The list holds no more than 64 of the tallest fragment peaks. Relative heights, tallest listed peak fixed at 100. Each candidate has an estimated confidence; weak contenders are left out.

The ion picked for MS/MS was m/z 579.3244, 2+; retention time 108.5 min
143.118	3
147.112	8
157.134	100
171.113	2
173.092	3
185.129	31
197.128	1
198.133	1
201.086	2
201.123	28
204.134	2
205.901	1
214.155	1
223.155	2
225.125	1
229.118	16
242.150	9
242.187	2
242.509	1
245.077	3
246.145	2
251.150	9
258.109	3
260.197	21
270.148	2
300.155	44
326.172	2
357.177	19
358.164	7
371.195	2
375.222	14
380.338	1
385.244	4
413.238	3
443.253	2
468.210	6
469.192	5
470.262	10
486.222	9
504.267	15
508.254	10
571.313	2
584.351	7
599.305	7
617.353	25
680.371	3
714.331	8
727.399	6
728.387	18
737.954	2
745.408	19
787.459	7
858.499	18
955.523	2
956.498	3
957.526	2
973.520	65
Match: AIDIQLEDLK
Match probability: 0.99
Other contenders: none
Modifications: none
Calculated monoisotopic mass: 1156.6340 Da
Mass error: +0.3 ppm
Backbone bonds with an ion: 8 of 9
Protein match: Phosphate-specific transport system accessory protein PhoU (B9G79_13525, A0A1Z3NAQ3)
Location: 4-13
Species: Bdellovibrio bacteriovorus
Measured neutral mass: 1156.634 Da
Identified fragments:
143.118	3 <none>
147.112	8 <y1>
157.134	100 <a2>
171.113	2 <none>
173.092	3 <none>
185.129	31 <b2>
197.128	1 <none>
198.133	1 <none>
201.086	2 <none>
201.123	28 <internal-ID-CO>
204.134	2 <none>
205.901	1 <none>
214.155	1 <internal-IQ-CO>
223.155	2 <none>
225.125	1 <none>
229.118	16 <internal-ID>
242.150	9 <internal-IQ>
242.187	2 <y2-H2O>
242.509	1 <none>
245.077	3 <internal-ED>
246.145	2 <none>
251.150	9 <none>
258.109	3 <none>
260.197	21 <y2>
270.148	2 <none>
300.155	44 <b3>
326.172	2 <none>
357.177	19 <internal-DIQ>
358.164	7 <none>
371.195	2 <internal-QLE>
375.222	14 <y3>
380.338	1 <none>
385.244	4 <a4>
413.238	3 <b4>
443.253	2 <none>
468.210	6 <none>
469.192	5 <none>
470.262	10 <internal-IDIQ>
486.222	9 <internal-QLED>
504.267	15 <y4>
508.254	10 <none>
571.313	2 <none>
584.351	7 <none>
599.305	7 <none>
617.353	25 <y5>
680.371	3 <none>
714.331	8 <none>
727.399	6 <y6-H2O>
728.387	18 <y6-NH3>
737.954	2 <none>
745.408	19 <y6>
787.459	7 <none>
858.499	18 <y7>
955.523	2 <none>
956.498	3 <y8-NH3>
957.526	2 <none>
973.520	65 <y8>

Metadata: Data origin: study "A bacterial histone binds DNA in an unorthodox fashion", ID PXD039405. Sample details: organism: Bdellovibrio bacteriovorus; material: cells; extract: whole cell extract; method: Q Exactive, HCD, 120 min gradient. The digest was prepared with trypsin. Acquired with HCD fragmentation.